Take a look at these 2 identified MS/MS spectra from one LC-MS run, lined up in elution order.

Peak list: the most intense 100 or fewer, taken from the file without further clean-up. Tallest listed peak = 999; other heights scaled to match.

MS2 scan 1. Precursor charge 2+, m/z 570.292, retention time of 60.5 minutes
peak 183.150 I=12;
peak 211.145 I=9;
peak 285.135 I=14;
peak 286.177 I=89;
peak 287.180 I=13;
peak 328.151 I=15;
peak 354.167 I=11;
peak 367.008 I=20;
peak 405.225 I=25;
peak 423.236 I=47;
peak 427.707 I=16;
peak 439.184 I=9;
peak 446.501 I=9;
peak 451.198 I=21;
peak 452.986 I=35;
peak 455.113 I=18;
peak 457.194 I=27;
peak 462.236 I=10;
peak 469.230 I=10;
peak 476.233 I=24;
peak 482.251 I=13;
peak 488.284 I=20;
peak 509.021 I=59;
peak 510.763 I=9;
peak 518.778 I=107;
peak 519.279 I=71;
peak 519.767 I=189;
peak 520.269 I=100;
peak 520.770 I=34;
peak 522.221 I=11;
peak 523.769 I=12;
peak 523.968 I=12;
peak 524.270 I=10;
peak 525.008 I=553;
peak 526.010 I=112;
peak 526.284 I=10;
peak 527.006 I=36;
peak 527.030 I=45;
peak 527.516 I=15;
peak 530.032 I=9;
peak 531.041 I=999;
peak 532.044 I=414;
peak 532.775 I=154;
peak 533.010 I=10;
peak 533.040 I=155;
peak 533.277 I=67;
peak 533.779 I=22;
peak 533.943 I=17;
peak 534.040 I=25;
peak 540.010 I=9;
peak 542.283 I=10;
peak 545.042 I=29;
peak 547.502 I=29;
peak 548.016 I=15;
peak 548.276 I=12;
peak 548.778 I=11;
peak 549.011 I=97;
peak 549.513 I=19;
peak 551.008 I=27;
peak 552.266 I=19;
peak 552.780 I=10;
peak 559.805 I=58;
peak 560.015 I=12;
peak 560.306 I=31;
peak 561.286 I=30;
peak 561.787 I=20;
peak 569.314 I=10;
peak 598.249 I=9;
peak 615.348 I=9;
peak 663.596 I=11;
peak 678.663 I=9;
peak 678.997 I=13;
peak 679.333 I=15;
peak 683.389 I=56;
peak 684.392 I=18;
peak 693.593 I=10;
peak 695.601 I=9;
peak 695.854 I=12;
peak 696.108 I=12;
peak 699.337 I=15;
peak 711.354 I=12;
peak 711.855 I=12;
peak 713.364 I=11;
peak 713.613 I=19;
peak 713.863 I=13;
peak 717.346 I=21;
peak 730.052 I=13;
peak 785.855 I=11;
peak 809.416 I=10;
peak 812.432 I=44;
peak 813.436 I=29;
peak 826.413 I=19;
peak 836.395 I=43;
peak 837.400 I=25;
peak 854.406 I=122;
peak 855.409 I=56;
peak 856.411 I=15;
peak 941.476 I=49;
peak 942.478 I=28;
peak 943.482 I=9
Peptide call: TPEELFHPLG
Certainty: near certain
Chemical formula: C53H78N12O16
Intensity explained: 30%
Protein: Solute carrier family 2, facilitated glucose transporter member 1 (SLC2A1, P11166)
Ions assigned:
ion	m/z
y3	286.177
y4	423.236
y6	683.389
y7	812.432
y8	941.476
y9^2	519.767
b3	328.151
b4	457.194
b6	717.346
b7	854.406
b7^2	427.707
b8^2	476.233
b9^2	532.775
y4-H2O	405.225
y8-H2O^2	462.236
y9-H2O^2	510.763
b4-H2O	439.184
b5-H2O	552.266
b6-H2O	699.337
b7-H2O	836.395
b9-H2O^2	523.769
a7	826.413
precursor-H2O^2	561.286
PEEL internal	469.230
y3 13C	287.180
y9^2 13C	520.269
y9^2 13C2	520.770
b9-H2O^2 13C	524.270
b9^2 13C	533.277
b9^2 13C2	533.779
precursor-H2O^2 13C	561.787
y6 13C	684.392
y7 13C	813.436
b7-H2O 13C	837.400
b7 13C	855.409
b7 13C2	856.411
y8 13C	942.478
y8 13C2	943.482

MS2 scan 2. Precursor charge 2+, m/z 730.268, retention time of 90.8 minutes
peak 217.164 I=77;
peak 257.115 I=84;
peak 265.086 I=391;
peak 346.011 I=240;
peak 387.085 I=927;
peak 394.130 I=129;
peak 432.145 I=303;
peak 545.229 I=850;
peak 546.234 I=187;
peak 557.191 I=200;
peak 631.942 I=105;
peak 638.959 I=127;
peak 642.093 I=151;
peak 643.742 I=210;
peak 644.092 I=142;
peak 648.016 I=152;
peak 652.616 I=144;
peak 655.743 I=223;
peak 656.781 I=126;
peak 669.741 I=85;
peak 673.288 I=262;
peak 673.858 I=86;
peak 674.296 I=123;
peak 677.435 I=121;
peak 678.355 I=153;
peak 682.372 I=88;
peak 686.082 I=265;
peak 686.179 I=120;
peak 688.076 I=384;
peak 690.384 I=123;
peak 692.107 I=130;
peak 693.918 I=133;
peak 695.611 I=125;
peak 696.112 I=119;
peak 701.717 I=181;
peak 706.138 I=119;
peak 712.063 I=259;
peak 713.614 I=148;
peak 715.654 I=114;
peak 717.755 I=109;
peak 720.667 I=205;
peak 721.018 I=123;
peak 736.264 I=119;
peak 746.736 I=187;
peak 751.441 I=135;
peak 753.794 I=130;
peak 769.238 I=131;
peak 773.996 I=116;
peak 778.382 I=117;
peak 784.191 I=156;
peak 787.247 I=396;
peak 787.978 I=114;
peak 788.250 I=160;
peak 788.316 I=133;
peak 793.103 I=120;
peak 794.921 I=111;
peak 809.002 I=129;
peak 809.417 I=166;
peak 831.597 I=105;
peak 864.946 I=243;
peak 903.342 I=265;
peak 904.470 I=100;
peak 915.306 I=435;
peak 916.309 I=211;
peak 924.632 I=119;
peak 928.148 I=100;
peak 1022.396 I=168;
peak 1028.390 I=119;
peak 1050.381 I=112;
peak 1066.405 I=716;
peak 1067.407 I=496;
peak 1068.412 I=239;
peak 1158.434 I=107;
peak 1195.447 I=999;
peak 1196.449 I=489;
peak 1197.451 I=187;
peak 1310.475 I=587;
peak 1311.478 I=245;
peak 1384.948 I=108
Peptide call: (+42.01)-MEELQDDYEDM
Certainty: near certain
Chemical formula: C59H86N12O27S2
Intensity explained: 49%
Protein: Band 3 anion transport protein (SLC4A1, P02730)
Ions assigned:
ion	m/z
y2	265.086
y3	394.130
y4	557.191
y6	787.247
y7	915.306
y8	1028.390
b3	432.145
b4	545.229
b5	673.288
b6	788.316
b7	903.342
b8	1066.405
b9	1195.447
b10	1310.475
y6-H2O	769.238
b4 13C	546.234
b5 13C	674.296
y6 13C	788.250
y7 13C	916.309
b8 13C	1067.407
b8 13C2	1068.412
b9 13C	1196.449
b9 13C2	1197.451
b10 13C	1311.478

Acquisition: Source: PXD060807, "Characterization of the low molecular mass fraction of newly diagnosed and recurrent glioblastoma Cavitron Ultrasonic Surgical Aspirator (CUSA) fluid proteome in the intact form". The sample derives from Homo sapiens. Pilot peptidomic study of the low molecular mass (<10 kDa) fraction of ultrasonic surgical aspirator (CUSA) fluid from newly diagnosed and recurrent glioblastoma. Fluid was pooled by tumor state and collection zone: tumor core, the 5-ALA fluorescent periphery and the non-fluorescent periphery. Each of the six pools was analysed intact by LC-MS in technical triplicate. Sample conditions: material: CUSA fluid from 5-ALA negative periphery; clinical group: newly diagnosed glioblastoma; extract: <10 kDa filtrate, intact peptides (FASP); pooling: pooled across patients. The peptides went into the measurement without being digested by a protease. Mass spectrometer used: LTQ Orbitrap Elite.